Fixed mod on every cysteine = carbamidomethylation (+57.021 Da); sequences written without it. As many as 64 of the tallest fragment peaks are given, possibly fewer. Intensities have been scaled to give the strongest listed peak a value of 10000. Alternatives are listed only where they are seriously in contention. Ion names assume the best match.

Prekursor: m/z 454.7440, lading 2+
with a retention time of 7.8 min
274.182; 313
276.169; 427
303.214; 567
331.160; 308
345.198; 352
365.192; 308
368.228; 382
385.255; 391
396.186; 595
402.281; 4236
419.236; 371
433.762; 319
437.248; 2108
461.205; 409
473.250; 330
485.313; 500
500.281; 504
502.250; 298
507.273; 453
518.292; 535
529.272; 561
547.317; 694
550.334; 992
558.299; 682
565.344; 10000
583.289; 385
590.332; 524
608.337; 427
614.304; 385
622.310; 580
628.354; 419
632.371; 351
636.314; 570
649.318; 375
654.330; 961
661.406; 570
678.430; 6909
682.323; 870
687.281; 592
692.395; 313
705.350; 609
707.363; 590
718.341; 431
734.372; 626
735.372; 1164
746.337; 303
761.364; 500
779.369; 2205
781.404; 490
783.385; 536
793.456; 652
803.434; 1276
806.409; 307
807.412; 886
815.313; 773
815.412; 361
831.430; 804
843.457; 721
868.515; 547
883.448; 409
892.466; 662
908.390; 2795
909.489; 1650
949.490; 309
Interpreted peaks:
303.21	y2
402.28	y3
565.34	y4
678.43	y5
793.46	y6
385.26	y3-NH3
661.41	y5-NH3
Top candidate: DDLYVRK [very high]
Modifications: none | Precursor error: -3.2 ppm | Bonds covered: 5 of 6 | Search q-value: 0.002 | Measured neutral mass: 907.473 Da | Order not shown by the fragments: R6-K7

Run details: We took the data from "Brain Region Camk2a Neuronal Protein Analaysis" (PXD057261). Sample from Mus musculus. Experimental condition: extract: BONCAT-labelled protein enrichment (DBCO beads). Cleavage enzyme: trypsin. Acquired on timsTOF Pro.